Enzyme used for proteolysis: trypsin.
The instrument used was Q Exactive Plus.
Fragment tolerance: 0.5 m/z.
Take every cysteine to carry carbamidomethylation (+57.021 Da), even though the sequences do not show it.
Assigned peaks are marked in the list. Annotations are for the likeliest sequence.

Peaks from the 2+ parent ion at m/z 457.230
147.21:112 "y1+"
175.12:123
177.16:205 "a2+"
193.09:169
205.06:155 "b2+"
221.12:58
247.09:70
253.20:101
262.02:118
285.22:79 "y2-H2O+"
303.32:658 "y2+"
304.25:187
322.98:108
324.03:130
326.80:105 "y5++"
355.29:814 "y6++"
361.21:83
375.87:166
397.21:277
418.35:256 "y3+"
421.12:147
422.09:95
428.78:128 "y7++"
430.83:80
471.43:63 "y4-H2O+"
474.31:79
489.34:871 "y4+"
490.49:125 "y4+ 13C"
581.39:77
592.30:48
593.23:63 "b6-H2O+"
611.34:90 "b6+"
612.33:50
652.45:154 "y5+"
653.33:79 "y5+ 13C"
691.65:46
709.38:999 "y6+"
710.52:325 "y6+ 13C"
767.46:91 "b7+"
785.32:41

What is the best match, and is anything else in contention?
GFGYADRK [99%]